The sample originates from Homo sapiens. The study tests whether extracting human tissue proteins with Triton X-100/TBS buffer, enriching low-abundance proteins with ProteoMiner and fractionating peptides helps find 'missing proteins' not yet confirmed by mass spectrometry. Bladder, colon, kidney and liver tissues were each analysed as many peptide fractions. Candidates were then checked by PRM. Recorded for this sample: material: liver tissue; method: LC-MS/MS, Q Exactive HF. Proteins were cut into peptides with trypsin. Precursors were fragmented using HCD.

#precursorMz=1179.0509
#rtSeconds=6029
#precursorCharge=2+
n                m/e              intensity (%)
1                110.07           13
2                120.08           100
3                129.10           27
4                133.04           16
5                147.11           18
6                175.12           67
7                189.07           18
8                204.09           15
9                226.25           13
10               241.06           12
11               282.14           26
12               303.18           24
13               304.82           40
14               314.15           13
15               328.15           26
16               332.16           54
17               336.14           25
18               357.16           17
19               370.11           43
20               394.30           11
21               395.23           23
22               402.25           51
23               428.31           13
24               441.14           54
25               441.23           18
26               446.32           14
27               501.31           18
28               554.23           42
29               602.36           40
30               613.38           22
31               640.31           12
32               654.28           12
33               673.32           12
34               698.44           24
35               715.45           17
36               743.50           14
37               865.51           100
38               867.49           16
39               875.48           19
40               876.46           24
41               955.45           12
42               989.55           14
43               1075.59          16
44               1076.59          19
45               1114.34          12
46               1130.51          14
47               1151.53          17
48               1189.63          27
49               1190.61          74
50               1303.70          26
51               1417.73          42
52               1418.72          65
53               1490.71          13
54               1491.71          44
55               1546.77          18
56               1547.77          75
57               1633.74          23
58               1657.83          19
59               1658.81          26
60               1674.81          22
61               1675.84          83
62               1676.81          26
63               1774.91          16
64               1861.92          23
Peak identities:
175.12  y1
303.18  y2
402.25  y3
501.31  y4
602.36  y5
715.45  y6
875.48  y7
1075.59  y9
1190.61  y10
1303.70  y11
1418.72  y12
1547.77  y13
1675.84  y14
1774.91  y15
1861.92  y16
189.07  b2
336.14  b3
1657.83  y14-H2O
1658.81  y14-NH3
120.08  imm. F
133.04  imm. C(cam)
1076.59  y9 isotope
Proposed peptides:
#1 MGFC[Carbamidomethyl]SVQEDIN[Deamidated]SLC[Carbamidomethyl]LTVVQR [confident]
Share of listed intensity explained: 45%
Bond coverage: 17 of 19
From protein: Hydroxymethylglutaryl-CoA synthase, mitochondrial (HMGCS2, P54868)
Species: Homo sapiens